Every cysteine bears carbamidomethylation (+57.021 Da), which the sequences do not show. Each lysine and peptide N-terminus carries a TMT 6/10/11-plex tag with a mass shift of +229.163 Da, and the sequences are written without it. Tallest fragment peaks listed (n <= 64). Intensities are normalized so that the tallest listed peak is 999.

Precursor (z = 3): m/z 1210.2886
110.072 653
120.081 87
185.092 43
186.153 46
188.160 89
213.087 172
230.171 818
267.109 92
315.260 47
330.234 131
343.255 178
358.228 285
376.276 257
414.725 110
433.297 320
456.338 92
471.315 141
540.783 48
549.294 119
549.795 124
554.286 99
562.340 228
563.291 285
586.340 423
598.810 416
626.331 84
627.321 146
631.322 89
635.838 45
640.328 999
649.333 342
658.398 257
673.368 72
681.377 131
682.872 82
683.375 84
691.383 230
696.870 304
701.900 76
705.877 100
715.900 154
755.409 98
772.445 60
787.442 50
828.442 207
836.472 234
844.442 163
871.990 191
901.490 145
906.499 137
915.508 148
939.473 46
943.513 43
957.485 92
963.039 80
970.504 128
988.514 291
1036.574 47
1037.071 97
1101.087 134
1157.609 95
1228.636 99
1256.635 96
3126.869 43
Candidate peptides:
  QIDQE[Methyl]KSELQASLEEAEASLEHEEGK 0.45
  QIDQEKSE[Methyl]LQASLEEAEASLEHEEGK 0.45
Positional isomers that this scan does not fully resolve.
Source protein: Myosin-4 (Myh4, Q5SX39)
Position in protein: 1536-1561
Assigned peaks under the best match:
H immonium: 110.072
intact tag: 230.171
int EH: 267.109
a1: 330.234
b1: 358.228
y1: 376.276
y5²⁺: 414.725
y2: 433.297
b2: 471.315
y3: 562.340
b3: 586.340
y4-H2O: 673.368
y4: 691.383
b8²⁺: 715.900
b9²⁺: 772.445
y5: 828.442
b10²⁺: 836.472
b11²⁺: 871.990
b12-H2O²⁺: 906.499
b12²⁺: 915.508
y6-H2O: 939.473
y6: 957.485
b13-H2O²⁺: 963.039
b14²⁺: 1036.574
b14²⁺ M+1: 1037.071
b15²⁺: 1101.087
y8: 1157.609
y9: 1228.636

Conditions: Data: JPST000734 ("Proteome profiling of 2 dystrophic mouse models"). Species: Mus musculus. The digest was prepared with trypsin. Setup: Q Exactive, HCD.